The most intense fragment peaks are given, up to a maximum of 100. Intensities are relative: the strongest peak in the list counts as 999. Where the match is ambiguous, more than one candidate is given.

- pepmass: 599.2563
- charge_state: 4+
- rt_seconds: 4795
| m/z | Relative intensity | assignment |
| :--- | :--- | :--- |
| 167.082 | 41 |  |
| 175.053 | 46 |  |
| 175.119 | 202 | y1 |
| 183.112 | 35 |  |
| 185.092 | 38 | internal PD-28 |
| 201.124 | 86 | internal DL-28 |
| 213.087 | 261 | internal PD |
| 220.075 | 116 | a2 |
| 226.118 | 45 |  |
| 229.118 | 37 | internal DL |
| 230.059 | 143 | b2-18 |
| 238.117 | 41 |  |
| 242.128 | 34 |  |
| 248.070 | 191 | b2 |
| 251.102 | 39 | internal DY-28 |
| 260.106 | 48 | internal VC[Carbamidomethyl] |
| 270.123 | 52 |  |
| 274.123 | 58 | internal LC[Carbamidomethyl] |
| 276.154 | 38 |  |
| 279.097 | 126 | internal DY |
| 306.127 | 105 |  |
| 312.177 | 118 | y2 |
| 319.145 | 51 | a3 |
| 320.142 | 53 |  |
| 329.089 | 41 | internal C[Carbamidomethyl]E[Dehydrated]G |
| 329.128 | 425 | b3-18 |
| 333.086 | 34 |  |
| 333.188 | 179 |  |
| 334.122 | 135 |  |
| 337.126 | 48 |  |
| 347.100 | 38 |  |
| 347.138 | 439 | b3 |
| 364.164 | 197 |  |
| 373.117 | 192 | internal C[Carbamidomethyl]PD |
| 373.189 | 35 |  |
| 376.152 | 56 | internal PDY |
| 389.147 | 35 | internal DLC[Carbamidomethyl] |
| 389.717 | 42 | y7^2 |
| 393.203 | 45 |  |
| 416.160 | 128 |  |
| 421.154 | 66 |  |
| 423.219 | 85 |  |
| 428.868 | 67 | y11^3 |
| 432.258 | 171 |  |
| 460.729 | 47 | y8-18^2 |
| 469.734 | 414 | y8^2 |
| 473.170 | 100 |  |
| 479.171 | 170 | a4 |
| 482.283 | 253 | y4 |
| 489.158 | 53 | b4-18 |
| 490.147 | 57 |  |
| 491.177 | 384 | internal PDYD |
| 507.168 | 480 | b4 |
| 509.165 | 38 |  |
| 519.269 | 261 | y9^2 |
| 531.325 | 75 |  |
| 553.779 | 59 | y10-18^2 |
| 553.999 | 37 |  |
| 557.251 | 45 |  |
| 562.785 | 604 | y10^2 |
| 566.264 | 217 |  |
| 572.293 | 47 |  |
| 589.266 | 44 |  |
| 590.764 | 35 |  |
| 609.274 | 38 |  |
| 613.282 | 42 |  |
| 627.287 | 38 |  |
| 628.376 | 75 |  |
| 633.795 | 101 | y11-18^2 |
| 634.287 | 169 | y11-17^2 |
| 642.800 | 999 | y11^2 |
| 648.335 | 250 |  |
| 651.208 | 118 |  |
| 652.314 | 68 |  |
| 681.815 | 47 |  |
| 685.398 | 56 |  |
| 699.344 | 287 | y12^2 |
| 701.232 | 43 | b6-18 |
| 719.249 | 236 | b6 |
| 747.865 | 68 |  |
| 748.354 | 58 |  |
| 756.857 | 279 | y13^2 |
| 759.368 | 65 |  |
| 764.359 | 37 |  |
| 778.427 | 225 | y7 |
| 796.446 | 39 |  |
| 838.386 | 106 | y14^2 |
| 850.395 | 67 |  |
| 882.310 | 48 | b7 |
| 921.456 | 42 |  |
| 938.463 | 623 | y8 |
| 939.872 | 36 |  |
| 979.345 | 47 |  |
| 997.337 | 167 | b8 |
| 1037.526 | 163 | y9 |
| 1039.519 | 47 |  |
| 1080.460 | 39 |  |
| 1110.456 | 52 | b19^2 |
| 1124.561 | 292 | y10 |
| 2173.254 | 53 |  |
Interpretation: C[Carbamidomethyl]SVC[Carbamidomethyl]PDYDLC[Carbamidomethyl]SVC[Carbamidomethyl]E[Dehydrated]GKGLHR
Est. probability: 0.85
Close rivals: anything else (prob. 0.15)
Formula: C97H152N30O33S4
Calculated monoisotopic mass: 2393.0021 Da
Bond coverage: 14 of 19
Measured neutral mass: 2392.996 Da

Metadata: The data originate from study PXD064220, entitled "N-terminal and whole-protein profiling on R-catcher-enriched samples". The material is from Homo sapiens. Conditions of this sample: material: cell line lysate, R-catcher-enriched proteins; treatment: R-catcher pull-down (N-terminal arginylation binder); extract: whole-protein tryptic digest, high-pH RPLC fractionated; fraction: high-pH fraction 10. Proteolysis was carried out with trypsin. Spectra were acquired by HCD fragmentation; the instrument was Q Exactive.